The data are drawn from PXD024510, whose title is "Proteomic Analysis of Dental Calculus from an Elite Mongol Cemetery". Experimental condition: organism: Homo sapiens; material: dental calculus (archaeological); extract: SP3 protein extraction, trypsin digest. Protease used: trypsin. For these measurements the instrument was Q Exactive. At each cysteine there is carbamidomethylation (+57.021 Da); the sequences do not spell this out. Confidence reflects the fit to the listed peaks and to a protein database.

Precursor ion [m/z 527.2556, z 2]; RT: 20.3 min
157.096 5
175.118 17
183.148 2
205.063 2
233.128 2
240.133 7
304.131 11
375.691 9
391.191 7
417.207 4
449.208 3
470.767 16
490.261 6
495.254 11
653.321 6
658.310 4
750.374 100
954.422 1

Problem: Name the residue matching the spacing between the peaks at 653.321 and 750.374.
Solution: A residue mass of 97.053, that of proline (P), matches the observed gap of 97.053.

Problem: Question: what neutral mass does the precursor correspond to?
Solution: 1052.497 Da, i.e. (m/z − 1.00728) × 2.

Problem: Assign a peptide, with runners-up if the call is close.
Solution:
#1 VGM[+15.9949]PYVSQ[+0.9840]R, probability 0.98

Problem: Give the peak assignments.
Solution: 175.12 [y1]; 391.19 [y3]; 490.26 [y4]; 653.32 [y5]; 750.37 [y6]; 375.69 [y6 2+]; 449.21 [y7 2+]; 954.42 [y8]; 157.10 [b2]; 304.13 [b3]; 417.21 [y7-CH4SO 2+]; 240.13 [b3-CH4SO]; 495.25 [p-CH4SO 2+]; 205.06 [int(GM[+15.9949])]

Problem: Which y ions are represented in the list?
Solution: y1, y3, y4, y5, y6, y7 and y8.

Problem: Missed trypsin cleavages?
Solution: No missed sites.

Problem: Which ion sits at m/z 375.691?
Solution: The ion at m/z 375.691 is y6 2+, corresponding to the last 6 residues (PYVSQR), charge 2+.